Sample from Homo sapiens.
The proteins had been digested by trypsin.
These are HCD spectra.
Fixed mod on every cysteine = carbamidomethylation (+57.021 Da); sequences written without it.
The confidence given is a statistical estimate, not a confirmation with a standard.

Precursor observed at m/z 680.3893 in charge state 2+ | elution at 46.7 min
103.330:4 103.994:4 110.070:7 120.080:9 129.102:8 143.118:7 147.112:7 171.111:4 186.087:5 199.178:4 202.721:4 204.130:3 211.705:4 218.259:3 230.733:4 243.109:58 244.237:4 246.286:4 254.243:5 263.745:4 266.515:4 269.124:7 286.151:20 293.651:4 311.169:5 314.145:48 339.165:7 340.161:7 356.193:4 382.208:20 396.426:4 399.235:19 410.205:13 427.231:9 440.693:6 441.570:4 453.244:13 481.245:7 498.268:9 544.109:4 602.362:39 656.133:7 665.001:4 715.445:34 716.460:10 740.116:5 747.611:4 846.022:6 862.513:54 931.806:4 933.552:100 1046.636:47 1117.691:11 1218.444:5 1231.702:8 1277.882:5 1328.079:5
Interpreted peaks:
- 147.112: y(1)
- 602.362: y(5)
- 715.445: y(6)
- 862.513: y(7)
- 933.552: y(8)
- 1046.636: y(9)
- 243.109: b(3)
- 314.145: b(4)
- 427.231: b(5)
- 498.268: b(6)
- 129.102: y(1)-H2O
- 410.205: b(5)-NH3
- 481.245: b(6)-NH3
- 286.151: a(4)
- 399.235: a(5)
- 143.118: int. LG-CO
- 171.111: int. LG
- 186.087: int. NA
- 356.193: int. GNAL
- 120.080: immonium F
Best match: AGNALAFLGLERK
Certainty: 99%
Modifications: none
Precursor error: -2.2 ppm
Intensity explained: 70%
Cleavages seen: 7 of 12
Protein match: 2-amino-3-carboxymuconate-6-semialdehyde decarboxylase (ACMSD, Q8TDX5)